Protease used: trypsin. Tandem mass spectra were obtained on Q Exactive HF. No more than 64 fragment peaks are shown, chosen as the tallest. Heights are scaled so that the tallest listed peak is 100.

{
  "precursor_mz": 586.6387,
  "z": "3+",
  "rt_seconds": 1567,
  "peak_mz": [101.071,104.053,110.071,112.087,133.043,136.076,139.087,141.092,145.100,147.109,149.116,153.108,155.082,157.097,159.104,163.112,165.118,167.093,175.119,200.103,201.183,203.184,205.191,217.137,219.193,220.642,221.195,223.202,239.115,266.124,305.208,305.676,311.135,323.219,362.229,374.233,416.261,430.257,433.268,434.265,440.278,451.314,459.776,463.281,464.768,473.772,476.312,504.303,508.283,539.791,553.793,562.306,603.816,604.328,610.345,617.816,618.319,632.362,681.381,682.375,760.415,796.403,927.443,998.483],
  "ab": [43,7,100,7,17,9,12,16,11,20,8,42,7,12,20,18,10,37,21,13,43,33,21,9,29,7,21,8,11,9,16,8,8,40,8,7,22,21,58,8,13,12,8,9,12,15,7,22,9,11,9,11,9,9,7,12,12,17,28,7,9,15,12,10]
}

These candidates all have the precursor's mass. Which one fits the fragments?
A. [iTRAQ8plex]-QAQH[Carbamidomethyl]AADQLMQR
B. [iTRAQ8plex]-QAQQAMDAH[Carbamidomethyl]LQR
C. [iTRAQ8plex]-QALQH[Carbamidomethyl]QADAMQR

B, [iTRAQ8plex]-QAQQAMDAH[Carbamidomethyl]LQR. Series b and y, matched ions: 4 for A, 12 for B and 3 for C.

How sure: 90%
Assigned peaks:
175.119  y1
416.261  y3
610.345  y4
305.676  y4^2
681.381  y5
796.403  y6
927.443  y7
998.483  y8
433.268  b1
504.303  b2
632.362  b3
760.415  b4
476.312  a2
101.071  Q immonium
104.053  M immonium
110.071  H immonium
112.087  R-NH3 immonium